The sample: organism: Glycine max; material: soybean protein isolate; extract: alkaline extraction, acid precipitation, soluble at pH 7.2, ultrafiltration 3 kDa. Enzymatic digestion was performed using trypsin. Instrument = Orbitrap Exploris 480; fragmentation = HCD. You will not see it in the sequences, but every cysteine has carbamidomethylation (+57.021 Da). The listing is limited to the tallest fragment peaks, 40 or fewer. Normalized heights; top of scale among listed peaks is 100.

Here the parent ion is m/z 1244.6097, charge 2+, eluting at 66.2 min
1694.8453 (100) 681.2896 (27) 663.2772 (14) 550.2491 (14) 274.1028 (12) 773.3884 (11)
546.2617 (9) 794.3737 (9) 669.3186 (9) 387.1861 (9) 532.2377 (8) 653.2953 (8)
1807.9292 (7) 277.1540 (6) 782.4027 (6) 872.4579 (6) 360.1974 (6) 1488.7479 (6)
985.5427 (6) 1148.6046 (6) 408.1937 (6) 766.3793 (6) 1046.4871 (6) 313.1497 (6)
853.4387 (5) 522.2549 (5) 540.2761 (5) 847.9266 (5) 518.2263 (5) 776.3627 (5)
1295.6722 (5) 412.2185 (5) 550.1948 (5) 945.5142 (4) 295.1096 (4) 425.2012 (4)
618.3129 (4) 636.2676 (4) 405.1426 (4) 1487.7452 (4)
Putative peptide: TGDLYMIPSGSAFYLVNIGEGQR (near certain)
Mods: none
Elemental formula: C111H170N28O35S
Precursor error: -2.2 ppm
Explained intensity: 78%
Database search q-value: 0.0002
Neutral mass: 2487.205 Da
Residues whose order the peaks leave open: T1-D3, P8-A12, N17-I18, G19-E20, G21-R23
Peak assignments:
1694.8453 (100) [y16+] 681.2896 (27) [b6+] 663.2772 (14) [b6-H2O+] 550.2491 (14) [b5+] 274.1028 (12) [b3+] 773.3884 (11) [y7+]
546.2617 (9) [y5+] 794.3737 (9) [b7+] 669.3186 (9) [none] 387.1861 (9) [b4+] 532.2377 (8) [b5-H2O+] 653.2953 (8) [a6+]
1807.9292 (7) [y17+] 277.1540 (6) [int(LY)] 782.4027 (6) [none] 872.4579 (6) [y8+] 360.1974 (6) [y3+] 1488.7479 (6) [none]
985.5427 (6) [y9+] 1148.6046 (6) [y10+] 408.1937 (6) [int(LYM)] 766.3793 (6) [a7+] 1046.4871 (6) [none] 313.1497 (6) [none]
853.4387 (5) [none] 522.2549 (5) [a5+] 540.2761 (5) [none] 847.9266 (5) [y16++] 518.2263 (5) [none] 776.3627 (5) [b7-H2O+]
1295.6722 (5) [y11+] 412.2185 (5) [none] 550.1948 (5) [none] 945.5142 (4) [none] 295.1096 (4) [int(YM)] 425.2012 (4) [none]
618.3129 (4) [none] 636.2676 (4) [none] 405.1426 (4) [none] 1487.7452 (4) [none]